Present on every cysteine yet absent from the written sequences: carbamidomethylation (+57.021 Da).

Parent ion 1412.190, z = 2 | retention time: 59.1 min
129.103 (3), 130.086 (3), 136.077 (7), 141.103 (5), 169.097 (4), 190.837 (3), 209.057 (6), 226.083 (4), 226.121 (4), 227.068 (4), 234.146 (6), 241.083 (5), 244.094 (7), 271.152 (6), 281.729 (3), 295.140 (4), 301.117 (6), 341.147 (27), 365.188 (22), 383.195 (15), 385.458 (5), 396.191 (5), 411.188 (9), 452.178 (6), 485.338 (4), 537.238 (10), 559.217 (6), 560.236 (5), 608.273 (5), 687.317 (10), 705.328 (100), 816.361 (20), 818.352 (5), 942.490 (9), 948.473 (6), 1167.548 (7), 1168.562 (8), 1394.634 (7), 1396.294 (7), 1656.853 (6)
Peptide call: NRQEGLMIASSLLNEGYLQ[Deamidated]PAGDMSK, probability 85%
Molecular formula: C119H195N33O42S2
Calculated monoisotopic mass: 2822.3579 Da
Share of listed intensity explained: 72%
Protein: Pleckstrin (PLEK, P08567)
Position in protein: 173-198
Observed mass: 2822.365 Da
Residues whose order the peaks leave open: N1-R2, Q3-I8, A9-E15, G16-Q19, G22-D23, S25-K26
Interpreted peaks:
129.103 3 y1-H2O+
130.086 3 y1-NH3+
136.077 7 immonium Y
141.103 5 int. PA-CO
169.097 4 int. PA
190.837 3 ?
209.057 6 ?
226.083 4 int. NE-H2O
226.121 4 int. PAG
227.068 4 ?
234.146 6 y2+
241.083 5 ?
244.094 7 int. NE
271.152 6 b2+
281.729 3 ?
295.140 4 ?
301.117 6 int. NEG
341.147 27 int. PAGD
365.188 22 y3+
383.195 15 ?
385.458 5 ?
396.191 5 ?
411.188 9 ?
452.178 6 ?
485.338 4 ?
537.238 10 y5+
559.217 6 ?
560.236 5 ?
608.273 5 y6+
687.317 10 y7-H2O+
705.328 100 y7+
816.361 20 y8-H2O+
818.352 5 ?
942.490 9 b8+
948.473 6 ?
1167.548 7 y11+
1168.562 8 y11+ isotope
1394.634 7 ?
1396.294 7 ?
1656.853 6 b15+

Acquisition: Origin (species): Homo sapiens. The protein sample was treated with trypsin for digestion. Peptide fragmentation: HCD.